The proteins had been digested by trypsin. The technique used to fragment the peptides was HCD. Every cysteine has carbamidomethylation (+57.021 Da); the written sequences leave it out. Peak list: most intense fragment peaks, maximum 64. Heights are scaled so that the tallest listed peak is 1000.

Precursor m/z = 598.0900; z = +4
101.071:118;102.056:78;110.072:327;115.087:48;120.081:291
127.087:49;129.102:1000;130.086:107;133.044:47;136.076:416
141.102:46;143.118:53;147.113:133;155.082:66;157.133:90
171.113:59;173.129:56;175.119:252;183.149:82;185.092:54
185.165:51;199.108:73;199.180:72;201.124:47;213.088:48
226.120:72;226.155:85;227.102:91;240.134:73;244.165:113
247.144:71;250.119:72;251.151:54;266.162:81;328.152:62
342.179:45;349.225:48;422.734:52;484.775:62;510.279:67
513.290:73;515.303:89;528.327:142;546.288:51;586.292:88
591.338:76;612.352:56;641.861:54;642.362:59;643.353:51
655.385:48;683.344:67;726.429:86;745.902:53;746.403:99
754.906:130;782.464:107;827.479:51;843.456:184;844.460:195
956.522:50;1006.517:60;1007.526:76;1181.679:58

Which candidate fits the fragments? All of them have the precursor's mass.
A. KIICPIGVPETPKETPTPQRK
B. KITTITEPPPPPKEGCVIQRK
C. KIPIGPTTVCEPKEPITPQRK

A, that is, KIICPIGVPETPKETPTPQRK.

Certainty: confident, 99%
Fragment annotation: 129.102 y(1)-H2O, 528.327 y(4), 147.113 y(1), 754.906 y(13)²⁺, 101.071 imm. Q, 130.086 y(1)-NH3, 782.464 b(7), 746.403 y(13)-NH3²⁺, 515.303 b(4), 726.429 y(6), 102.056 imm. E, 591.338 y(10)²⁺, 642.362 y(11)²⁺ M+1, 1181.679 y(10), 612.352 b(5), 641.861 y(11)²⁺, 745.902 y(13)-H2O²⁺, 827.479 y(7), 956.522 y(8), 133.044 imm. C(cam)